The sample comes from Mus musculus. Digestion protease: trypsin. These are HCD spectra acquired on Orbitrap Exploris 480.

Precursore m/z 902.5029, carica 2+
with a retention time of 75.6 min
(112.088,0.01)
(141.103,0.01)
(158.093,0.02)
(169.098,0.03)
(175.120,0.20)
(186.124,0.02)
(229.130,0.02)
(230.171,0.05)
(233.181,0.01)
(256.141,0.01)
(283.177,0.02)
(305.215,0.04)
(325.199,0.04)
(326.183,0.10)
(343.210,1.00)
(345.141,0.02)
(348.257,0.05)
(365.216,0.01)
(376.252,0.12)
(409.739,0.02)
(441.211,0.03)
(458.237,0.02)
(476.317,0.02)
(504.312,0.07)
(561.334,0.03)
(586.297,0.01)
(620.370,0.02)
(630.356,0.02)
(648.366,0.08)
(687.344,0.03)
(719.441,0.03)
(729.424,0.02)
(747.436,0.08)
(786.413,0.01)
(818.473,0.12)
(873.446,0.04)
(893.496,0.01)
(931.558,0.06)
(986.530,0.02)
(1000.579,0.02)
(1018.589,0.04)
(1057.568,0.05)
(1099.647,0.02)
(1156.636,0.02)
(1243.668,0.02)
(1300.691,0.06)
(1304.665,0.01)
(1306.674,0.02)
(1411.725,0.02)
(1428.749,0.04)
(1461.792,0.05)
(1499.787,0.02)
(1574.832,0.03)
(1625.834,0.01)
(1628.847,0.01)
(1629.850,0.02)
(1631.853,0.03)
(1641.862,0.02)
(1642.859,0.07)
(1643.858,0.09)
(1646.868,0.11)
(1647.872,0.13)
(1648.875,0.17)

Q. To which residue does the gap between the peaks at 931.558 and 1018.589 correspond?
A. The gap amounts to 87.031; the matching residue is serine (S) at residue mass 87.032.

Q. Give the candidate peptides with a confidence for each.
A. [+304.2071]-AQGSVALSVTQDPAR (confidence 99%)

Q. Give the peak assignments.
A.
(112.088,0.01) R-NH3 immonium
(141.103,0.01) internal-PA-CO
(158.093,0.02) y1-NH3+
(169.098,0.03) internal-PA
(175.120,0.20) y1+
(186.124,0.02) ?
(229.130,0.02) y2-NH3+
(230.171,0.05) ?
(233.181,0.01) ?
(256.141,0.01) ?
(283.177,0.02) ?
(305.215,0.04) whole tag
(325.199,0.04) y3-H2O+
(326.183,0.10) y3-NH3+
(343.210,1.00) y3+
(345.141,0.02) internal-TQD
(348.257,0.05) a1+
(365.216,0.01) ?
(376.252,0.12) b1+
(409.739,0.02) ?
(441.211,0.03) y4-NH3+
(458.237,0.02) y4+
(476.317,0.02) a2+
(504.312,0.07) b2+
(561.334,0.03) b3+
(586.297,0.01) y5+
(620.370,0.02) a4+
(630.356,0.02) b4-H2O+
(648.366,0.08) b4+
(687.344,0.03) y6+
(719.441,0.03) a5+
(729.424,0.02) b5-H2O+
(747.436,0.08) b5+
(786.413,0.01) y7+
(818.473,0.12) b6+
(873.446,0.04) y8+
(893.496,0.01) precursor-H2O++
(931.558,0.06) b7+
(986.530,0.02) y9+
(1000.579,0.02) b8-H2O+
(1018.589,0.04) b8+
(1057.568,0.05) y10+
(1099.647,0.02) b9-H2O+
(1156.636,0.02) y11+
(1243.668,0.02) y12+
(1300.691,0.06) y13+
(1304.665,0.01) ?
(1306.674,0.02) ?
(1411.725,0.02) y14-NH3+
(1428.749,0.04) y14+
(1461.792,0.05) b12+
(1499.787,0.02) ?
(1574.832,0.03) ?
(1625.834,0.01) ?
(1628.847,0.01) ?
(1629.850,0.02) ?
(1631.853,0.03) ?
(1641.862,0.02) ?
(1642.859,0.07) ?
(1643.858,0.09) ?
(1646.868,0.11) ?
(1647.872,0.13) ?
(1648.875,0.17) ?

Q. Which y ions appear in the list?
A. y1, y3, y4, y5, y6, y7, y8, y9, y10, y11, y12, y13 and y14.

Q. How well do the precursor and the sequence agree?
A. We calculate m/z 902.4978, so the error is +5.6 ppm.